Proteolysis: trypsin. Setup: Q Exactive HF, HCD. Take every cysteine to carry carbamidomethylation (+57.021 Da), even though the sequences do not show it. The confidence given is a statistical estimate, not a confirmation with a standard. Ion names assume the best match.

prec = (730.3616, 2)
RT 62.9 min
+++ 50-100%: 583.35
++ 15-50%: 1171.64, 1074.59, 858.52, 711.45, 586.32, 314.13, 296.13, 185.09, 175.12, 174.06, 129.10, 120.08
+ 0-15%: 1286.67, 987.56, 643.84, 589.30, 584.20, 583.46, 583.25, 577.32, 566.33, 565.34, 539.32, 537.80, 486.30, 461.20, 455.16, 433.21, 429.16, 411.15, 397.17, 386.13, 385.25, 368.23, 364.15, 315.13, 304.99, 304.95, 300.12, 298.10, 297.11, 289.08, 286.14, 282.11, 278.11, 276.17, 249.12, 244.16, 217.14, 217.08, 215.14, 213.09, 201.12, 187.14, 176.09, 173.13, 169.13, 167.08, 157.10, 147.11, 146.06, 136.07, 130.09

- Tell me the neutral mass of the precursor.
  1458.709 Da, found by subtracting 1.00728 from the m/z and multiplying the difference by 2.

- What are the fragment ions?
  120.08 immonium F
146.06 a1
157.10 int PS-28
167.08 int PS-18
174.06 b1
175.12 y1
185.09 int PS
213.09 int DP
217.08 int SE
276.17 int FK
282.11 int DPS-18
289.08 b2
300.12 int DPS
314.13 int PSE
364.15 int SEF
368.23 y3-17
385.25 y3
386.13 b3
429.16 int DPSE
455.16 b4-18
461.20 int PSEF
486.30 y4
537.80 y9^2
565.34 y5-18
577.32 y10-18^2
583.35 y5
584.20 b5-18
586.32 y10^2
589.30 int PSEFK
643.84 y11^2
711.45 y6
858.52 y7
987.56 y8
1074.59 y9
1171.64 y10
1286.67 y11

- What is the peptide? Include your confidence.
  [Acetyl]-MDPSEFKPTPLR
Chance of being right: 99%